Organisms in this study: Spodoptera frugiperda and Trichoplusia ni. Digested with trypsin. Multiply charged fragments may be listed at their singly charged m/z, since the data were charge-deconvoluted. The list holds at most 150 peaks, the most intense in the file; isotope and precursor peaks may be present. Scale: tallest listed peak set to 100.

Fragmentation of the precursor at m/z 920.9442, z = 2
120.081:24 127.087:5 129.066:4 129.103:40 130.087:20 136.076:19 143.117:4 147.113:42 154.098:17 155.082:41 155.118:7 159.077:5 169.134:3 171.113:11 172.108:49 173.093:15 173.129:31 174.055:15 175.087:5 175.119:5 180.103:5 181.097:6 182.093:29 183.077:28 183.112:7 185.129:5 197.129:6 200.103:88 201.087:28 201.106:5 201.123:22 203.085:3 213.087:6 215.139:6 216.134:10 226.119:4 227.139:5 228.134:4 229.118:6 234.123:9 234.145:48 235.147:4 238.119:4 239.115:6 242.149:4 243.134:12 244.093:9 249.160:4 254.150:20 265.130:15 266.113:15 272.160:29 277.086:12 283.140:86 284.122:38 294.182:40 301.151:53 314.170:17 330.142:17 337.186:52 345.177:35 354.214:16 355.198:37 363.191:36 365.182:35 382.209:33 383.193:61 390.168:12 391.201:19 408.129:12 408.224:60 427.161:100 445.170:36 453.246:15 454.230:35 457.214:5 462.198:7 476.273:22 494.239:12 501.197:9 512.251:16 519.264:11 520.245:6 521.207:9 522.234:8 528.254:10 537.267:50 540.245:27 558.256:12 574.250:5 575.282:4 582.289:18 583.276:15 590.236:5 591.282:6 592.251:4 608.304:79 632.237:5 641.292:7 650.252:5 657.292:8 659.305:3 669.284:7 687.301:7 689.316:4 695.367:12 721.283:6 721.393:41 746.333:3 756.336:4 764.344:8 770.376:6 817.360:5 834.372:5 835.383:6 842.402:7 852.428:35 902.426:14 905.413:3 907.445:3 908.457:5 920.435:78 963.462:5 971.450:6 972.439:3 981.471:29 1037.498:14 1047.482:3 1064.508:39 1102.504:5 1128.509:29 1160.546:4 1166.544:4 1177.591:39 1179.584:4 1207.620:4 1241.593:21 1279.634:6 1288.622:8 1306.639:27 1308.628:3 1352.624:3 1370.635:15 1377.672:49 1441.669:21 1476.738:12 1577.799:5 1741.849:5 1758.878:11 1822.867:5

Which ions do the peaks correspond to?
mz,ion
147.113,y1 +K
294.182,y2 +F
408.224,y3 +N
537.267,y4 +E
608.304,y5 +A
721.393,y6 +L
852.428,y7 +M
981.471,y8 +E
1128.509,y9 +M(+15.99)
1241.593,y10 +L
1370.635,y11 +E
1441.669,y12 +A
200.103,b2 +QA
301.151,b3 +T
129.103,y1-H2O
130.087,y1-NH3
391.201,y3-NH3
520.245,y4-NH3
591.282,y5-NH3
963.462,y8-H2O
1064.508,y9-CH4SO
1177.591,y10-CH4SO
1306.639,y11-CH4SO
1352.624,y11-H2O
1377.672,y12-CH4SO
1476.738,y13-CH4SO
1577.799,y14-CH4SO
182.093,b2-H2O
183.077,b2-NH3
283.140,b3-H2O
284.122,b3-NH3
382.209,b4-H2O
383.193,b4-NH3
453.246,b5-H2O
454.230,b5-NH3
582.289,b6-H2O
583.276,b6-NH3
695.367,b7-H2O
842.402,b8-H2O
971.450,b9-H2O
972.439,b9-NH3
172.108,a2
143.117,internal VA-CO
155.082,internal AT-H2O
171.113,internal VA
173.093,internal AT
173.129,internal TV-CO
183.112,internal TV-H2O
185.129,internal LA
201.087,internal AE
201.123,internal TV
215.139,internal EL-CO
243.134,internal EL
244.093,internal EN
254.150,internal ATV-H2O
272.160,internal ATV
277.086,internal M(+15.99)E
314.170,internal AEL
390.168,internal ELM(+15.99)
408.129,internal M(+15.99)EM
462.198,internal AENF
521.207,internal LM(+15.99)EM
120.081,immonium F
201.106,b2 isotope

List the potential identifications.
QATVAELM(+15.99)EMLAENFK
Reliability: very strong

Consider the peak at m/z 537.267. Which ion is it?
The identity of the m/z 537.267 peak is y4: the last 4 residues (ENFK), charge 1+.

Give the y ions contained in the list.
y1, y2, y3, y4, y5, y6, y7, y8, y9, y10, y11 and y12.

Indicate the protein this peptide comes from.
Ubiquitin carboxyl-terminal hydrolase 7 (LOC126912510, A0A9R0F3U9, Spodoptera frugiperda), residues 654 to 669.